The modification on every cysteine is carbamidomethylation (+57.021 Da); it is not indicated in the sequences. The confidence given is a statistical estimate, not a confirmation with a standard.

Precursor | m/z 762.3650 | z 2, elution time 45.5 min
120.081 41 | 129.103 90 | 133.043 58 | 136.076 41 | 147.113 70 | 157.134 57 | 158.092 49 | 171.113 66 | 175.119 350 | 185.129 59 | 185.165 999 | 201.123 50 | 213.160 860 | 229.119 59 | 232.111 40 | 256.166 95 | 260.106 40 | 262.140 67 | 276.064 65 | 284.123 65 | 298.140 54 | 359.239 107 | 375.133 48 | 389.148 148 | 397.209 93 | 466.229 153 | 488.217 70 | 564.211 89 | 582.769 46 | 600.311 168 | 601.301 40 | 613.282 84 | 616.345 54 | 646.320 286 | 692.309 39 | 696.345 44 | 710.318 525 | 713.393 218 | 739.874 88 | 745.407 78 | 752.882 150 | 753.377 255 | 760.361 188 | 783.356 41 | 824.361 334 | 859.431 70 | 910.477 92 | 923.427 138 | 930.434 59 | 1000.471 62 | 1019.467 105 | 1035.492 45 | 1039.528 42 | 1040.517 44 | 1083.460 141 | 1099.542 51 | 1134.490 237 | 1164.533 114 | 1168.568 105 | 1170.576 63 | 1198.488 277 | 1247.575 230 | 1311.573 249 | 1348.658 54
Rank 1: IVIDCVNPM[Oxidation]GFDK (99%)
Mass error: -0.4 ppm | Matched intensity: 66% | Cleavages seen: 9 of 12 | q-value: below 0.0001 | Protein's organism: Frankia alni | Neutral mass: 1522.715 Da | Stretches of unproven order: I1-V2, P8-M9, G10-F11
Fragment assignments: 147.113 is y1, 262.140 is y2, 466.229 is y4, 710.318 is y6, 824.361 is y7, 923.427 is y8, 1083.460 is y9, 1198.488 is y10, 1311.573 is y11, 213.160 is b2, 601.301 is b5, 129.103 is y1-H2O, 646.320 is y6-CH4SO, 692.309 is y6-H2O, 760.361 is y7-CH4SO, 859.431 is y8-CH4SO, 1019.467 is y9-CH4SO, 1134.490 is y10-CH4SO, 1247.575 is y11-CH4SO, 185.165 is a2, 201.123 is int ID-CO, 229.119 is int ID, 232.111 is int CV-CO, 260.106 is int CV, 276.064 is int DC, 375.133 is int DCV, 389.148 is int IDC, 488.217 is int VIDC, 564.211 is int PM[Oxidation]GFD, 120.081 is imm. F, 133.043 is imm. C(cam)
Probably mixed in: ALAVAVDVADPAGAER (2+), giving 175.119 is y1, 185.129 is b2, 256.166 is b3, 600.311 is y6, 1000.471 is y10, 1099.542 is y11, 1170.576 is y12

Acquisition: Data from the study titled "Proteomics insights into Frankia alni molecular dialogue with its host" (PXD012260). The biological source of the sample is Frankia alni ACN14a. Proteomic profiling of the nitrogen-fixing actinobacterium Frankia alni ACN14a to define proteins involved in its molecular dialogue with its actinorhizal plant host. Conditions of this sample: strain: ACN14a. The protease here was trypsin. The instrument in this experiment was Q Exactive.